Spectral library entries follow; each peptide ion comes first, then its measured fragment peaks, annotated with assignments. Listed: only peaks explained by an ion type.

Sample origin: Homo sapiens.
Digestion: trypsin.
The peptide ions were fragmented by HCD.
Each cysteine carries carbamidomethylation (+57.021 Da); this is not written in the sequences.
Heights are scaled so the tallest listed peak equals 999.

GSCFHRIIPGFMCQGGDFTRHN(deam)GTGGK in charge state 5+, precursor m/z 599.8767
104.054:361 imm. M,
120.082:541 imm. F,
129.102:165 y_1-H2O,
133.043:474 imm. C(cam),
147.113:89 y_1,
155.081:130 int(PG),
261.156:74 y_3,
289.096:80 int(CQ),
302.149:191 int(PGF),
419.225:270 y_5,
429.705:152 b_7(2+),
486.246:294 b_8(2+),
531.566:73 y_15(3+),
534.250:135 y_6,
538.268:186 y_10(2+),
563.284:426 b_10(2+),
595.778:91 y_11(2+),
624.291:234 y_12(2+),
636.819:968 b_11(2+),
643.794:148 y_13-H2O(2+),
652.802:999 y_13(2+),
675.628:95 y_19(3+),
702.338:303 b_12(2+),
707.826:139 y_14-H2O(2+),
708.318:412 y_14-NH3(2+),
716.833:200 y_14(2+),
788.334:92 y_15-NH3(2+),
796.846:189 y_15(2+),
971.486:472 b_8,
1272.630:68 b_11
Confidence: 0.98

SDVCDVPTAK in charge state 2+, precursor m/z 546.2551
129.102:155 y_1-H2O,
130.086:78 y_1-NH3,
133.043:129 imm. C(cam),
147.113:139 y_1,
171.113:45 int(PT-CO),
175.071:221 a_2,
187.108:109 int(DV-CO),
199.108:38 int(PT),
201.123:33 y_2-NH3,
203.066:432 b_2,
215.103:31 int(DV),
218.150:108 y_2,
232.111:45 int(VC-CO),
252.134:60 int(PTA-H2O),
260.106:80 int(VC),
270.145:54 int(PTA),
274.139:51 a_3,
276.064:85 int(CD),
284.124:67 b_3-H2O,
302.134:152 b_3,
319.197:61 y_3,
375.133:183 int(DVC),
395.691:157 y_7(2+),
398.240:139 y_4-H2O,
416.250:999 y_4,
445.225:103 y_8(2+),
515.318:336 y_5,
577.192:40 b_5,
630.346:470 y_6,
773.349:29 y_7-NH3,
790.375:900 y_7,
889.443:194 y_8
Confidence: 0.99

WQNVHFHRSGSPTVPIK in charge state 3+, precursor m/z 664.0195
110.072:149 imm. H,
120.081:114 imm. F,
129.102:539 y_1-H2O,
130.086:501 y_1-NH3,
147.113:864 y_1,
159.091:958 imm. W,
173.128:113 int(TV-CO),
183.149:398 int(PI-CO),
201.124:89 int(TV),
211.144:210 int(PI),
260.197:131 y_2,
298.118:328 b_2-NH3,
315.145:306 b_2,
357.249:999 y_3,
429.189:140 b_3,
589.838:141 y_11(2+),
601.994:110 y_16(3+),
658.341:545 parent-NH3(3+),
659.814:88 b_11-H2O(2+),
668.819:133 b_11(2+),
731.898:363 y_13(2+),
758.863:292 b_13-H2O(2+),
759.359:404 b_13-NH3(2+),
767.866:431 b_13(2+),
808.399:171 b_14-H2O(2+),
808.891:393 b_14-NH3(2+),
817.402:630 b_14(2+),
829.940:89 y_15-NH3(2+),
838.455:633 y_15(2+),
893.972:131 y_16-NH3(2+),
902.477:173 y_16(2+),
922.471:149 b_16(2+)
Confidence: 0.99